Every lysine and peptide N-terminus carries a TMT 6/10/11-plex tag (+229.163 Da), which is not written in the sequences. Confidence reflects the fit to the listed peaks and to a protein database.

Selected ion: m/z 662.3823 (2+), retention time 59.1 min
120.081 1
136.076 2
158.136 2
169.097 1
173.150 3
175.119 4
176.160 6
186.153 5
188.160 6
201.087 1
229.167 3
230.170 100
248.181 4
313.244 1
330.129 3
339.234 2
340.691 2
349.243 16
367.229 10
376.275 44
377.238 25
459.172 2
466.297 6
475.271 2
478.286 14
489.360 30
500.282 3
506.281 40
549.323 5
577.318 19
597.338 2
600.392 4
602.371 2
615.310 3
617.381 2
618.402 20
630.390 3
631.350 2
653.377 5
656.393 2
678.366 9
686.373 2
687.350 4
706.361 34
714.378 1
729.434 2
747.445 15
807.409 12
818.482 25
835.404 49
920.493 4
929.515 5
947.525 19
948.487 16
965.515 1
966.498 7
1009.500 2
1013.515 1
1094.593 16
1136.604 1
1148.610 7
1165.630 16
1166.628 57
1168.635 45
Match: FEAEELK (high)
Monoisotopic mass: 1322.7488 Da
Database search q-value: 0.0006
Taxon: Drosophila melanogaster
Measured neutral mass: 1322.750 Da
Ion assignments: 120.081 F immonium; 201.087 internal EA; 230.170 intact tag; 330.129 internal EAE; 349.243 a1; 376.275 y1; 377.238 b1; 459.172 internal EAEE; 478.286 a2; 489.360 y2; 506.281 b2; 549.323 a3; 577.318 b3; 600.392 y3-H2O; 618.402 y3; 653.377 prec-H2O^2; 678.366 a4; 706.361 b4; 729.434 y4-H2O; 747.445 y4; 807.409 a5; 818.482 y5; 835.404 b5; 920.493 a6; 929.515 y6-H2O; 947.525 y6; 948.487 b6

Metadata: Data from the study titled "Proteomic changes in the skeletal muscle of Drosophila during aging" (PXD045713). The analysed material came from Drosophila melanogaster. Sample conditions: run type: fraction series; strain: w1118; material: thorax (skeletal muscle), male; mixed conditions: age 1 week and 8 weeks; fraction: 9. Digestion of the proteins employed trypsin. Peptides were fragmented with HCD and the spectra were recorded on Orbitrap Fusion.